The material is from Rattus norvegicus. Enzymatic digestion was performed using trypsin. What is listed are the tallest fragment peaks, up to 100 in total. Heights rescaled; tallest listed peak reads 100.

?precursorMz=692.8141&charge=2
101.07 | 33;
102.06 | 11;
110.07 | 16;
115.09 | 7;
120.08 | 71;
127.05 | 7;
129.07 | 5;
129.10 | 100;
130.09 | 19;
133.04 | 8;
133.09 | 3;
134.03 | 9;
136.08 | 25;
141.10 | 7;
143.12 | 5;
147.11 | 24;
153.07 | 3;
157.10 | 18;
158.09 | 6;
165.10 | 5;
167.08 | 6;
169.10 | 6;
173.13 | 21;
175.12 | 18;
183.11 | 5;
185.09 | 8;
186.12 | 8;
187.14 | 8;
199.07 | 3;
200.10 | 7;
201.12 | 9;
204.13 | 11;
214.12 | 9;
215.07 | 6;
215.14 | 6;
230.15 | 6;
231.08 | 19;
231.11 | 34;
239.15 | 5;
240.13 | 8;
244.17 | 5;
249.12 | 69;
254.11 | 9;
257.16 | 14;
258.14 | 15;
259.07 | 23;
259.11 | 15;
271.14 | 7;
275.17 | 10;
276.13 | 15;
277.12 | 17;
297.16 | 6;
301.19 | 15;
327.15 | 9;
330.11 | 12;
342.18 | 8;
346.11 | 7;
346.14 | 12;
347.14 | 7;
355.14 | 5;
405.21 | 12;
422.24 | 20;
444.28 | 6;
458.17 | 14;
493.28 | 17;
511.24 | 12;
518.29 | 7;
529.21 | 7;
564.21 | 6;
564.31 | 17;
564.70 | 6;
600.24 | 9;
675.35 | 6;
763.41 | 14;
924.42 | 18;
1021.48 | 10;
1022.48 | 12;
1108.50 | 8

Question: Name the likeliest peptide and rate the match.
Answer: EFSPC(cam)AQ(deam)AAFQK [very likely, 90%]

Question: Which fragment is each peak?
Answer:
147.11,y1
275.17,y2
422.24,y3
493.28,y4
564.31,y5
924.42,y8
1021.48,y9
511.24,y9(2+)
1108.50,y10
277.12,b2
129.10,y1-18
130.09,y1-17
257.16,y2-18
258.14,y2-17
405.21,y3-17
259.11,b2-18
346.14,b3-18
102.06,a1
249.12,a2
458.17,int. PC(cam)AQ(deam)
529.21,int. PC(cam)AQ(deam)A
600.24,int. PC(cam)AQ(deam)AA
101.07,imm Q
120.08,imm F
133.04,imm C(cam)
1022.48,y9 iso1

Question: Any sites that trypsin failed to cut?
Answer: No missed cleavages.